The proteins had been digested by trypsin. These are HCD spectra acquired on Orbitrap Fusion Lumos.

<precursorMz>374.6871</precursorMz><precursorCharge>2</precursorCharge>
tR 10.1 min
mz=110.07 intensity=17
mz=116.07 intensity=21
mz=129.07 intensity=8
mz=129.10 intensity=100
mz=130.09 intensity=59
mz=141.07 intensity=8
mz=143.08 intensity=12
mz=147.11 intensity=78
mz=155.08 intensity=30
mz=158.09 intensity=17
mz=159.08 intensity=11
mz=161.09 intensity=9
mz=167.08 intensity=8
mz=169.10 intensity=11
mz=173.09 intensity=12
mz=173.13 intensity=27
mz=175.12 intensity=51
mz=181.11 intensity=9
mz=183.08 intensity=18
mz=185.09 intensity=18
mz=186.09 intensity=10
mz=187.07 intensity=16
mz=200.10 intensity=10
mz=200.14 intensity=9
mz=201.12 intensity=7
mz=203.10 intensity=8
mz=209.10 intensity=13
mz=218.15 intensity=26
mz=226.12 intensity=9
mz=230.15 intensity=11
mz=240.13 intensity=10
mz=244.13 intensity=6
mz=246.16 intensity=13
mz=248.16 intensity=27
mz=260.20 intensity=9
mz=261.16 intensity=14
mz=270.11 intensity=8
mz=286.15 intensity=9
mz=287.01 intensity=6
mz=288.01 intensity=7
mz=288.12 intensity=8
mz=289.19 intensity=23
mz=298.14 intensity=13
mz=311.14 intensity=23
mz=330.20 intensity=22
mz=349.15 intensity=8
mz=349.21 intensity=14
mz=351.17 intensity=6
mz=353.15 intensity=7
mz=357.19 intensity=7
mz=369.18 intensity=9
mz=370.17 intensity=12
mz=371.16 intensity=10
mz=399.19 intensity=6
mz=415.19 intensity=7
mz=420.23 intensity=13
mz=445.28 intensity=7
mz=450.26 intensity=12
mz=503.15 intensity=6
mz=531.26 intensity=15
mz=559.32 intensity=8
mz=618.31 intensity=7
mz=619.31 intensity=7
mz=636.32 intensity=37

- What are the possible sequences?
  * EAQMAAK | 99%

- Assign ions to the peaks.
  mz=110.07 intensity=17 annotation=?
mz=116.07 intensity=21 annotation=?
mz=129.07 intensity=8 annotation=?
mz=129.10 intensity=100 annotation=y(1)-18
mz=130.09 intensity=59 annotation=y(1)-17
mz=141.07 intensity=8 annotation=?
mz=143.08 intensity=12 annotation=?
mz=147.11 intensity=78 annotation=y(1)
mz=155.08 intensity=30 annotation=?
mz=158.09 intensity=17 annotation=?
mz=159.08 intensity=11 annotation=?
mz=161.09 intensity=9 annotation=?
mz=167.08 intensity=8 annotation=?
mz=169.10 intensity=11 annotation=?
mz=173.09 intensity=12 annotation=a(2)
mz=173.13 intensity=27 annotation=?
mz=175.12 intensity=51 annotation=?
mz=181.11 intensity=9 annotation=?
mz=183.08 intensity=18 annotation=b(2)-18
mz=185.09 intensity=18 annotation=?
mz=186.09 intensity=10 annotation=?
mz=187.07 intensity=16 annotation=?
mz=200.10 intensity=10 annotation=?
mz=200.14 intensity=9 annotation=y(2)-18
mz=201.12 intensity=7 annotation=y(2)-17
mz=203.10 intensity=8 annotation=?
mz=209.10 intensity=13 annotation=?
mz=218.15 intensity=26 annotation=y(2)
mz=226.12 intensity=9 annotation=?
mz=230.15 intensity=11 annotation=?
mz=240.13 intensity=10 annotation=?
mz=244.13 intensity=6 annotation=?
mz=246.16 intensity=13 annotation=?
mz=248.16 intensity=27 annotation=?
mz=260.20 intensity=9 annotation=?
mz=261.16 intensity=14 annotation=?
mz=270.11 intensity=8 annotation=?
mz=286.15 intensity=9 annotation=?
mz=287.01 intensity=6 annotation=?
mz=288.01 intensity=7 annotation=?
mz=288.12 intensity=8 annotation=?
mz=289.19 intensity=23 annotation=y(3)
mz=298.14 intensity=13 annotation=?
mz=311.14 intensity=23 annotation=b(3)-18
mz=330.20 intensity=22 annotation=?
mz=349.15 intensity=8 annotation=?
mz=349.21 intensity=14 annotation=?
mz=351.17 intensity=6 annotation=?
mz=353.15 intensity=7 annotation=?
mz=357.19 intensity=7 annotation=?
mz=369.18 intensity=9 annotation=?
mz=370.17 intensity=12 annotation=?
mz=371.16 intensity=10 annotation=?
mz=399.19 intensity=6 annotation=?
mz=415.19 intensity=7 annotation=?
mz=420.23 intensity=13 annotation=y(4)
mz=445.28 intensity=7 annotation=?
mz=450.26 intensity=12 annotation=?
mz=503.15 intensity=6 annotation=?
mz=531.26 intensity=15 annotation=y(5)-17
mz=559.32 intensity=8 annotation=?
mz=618.31 intensity=7 annotation=?
mz=619.31 intensity=7 annotation=?
mz=636.32 intensity=37 annotation=?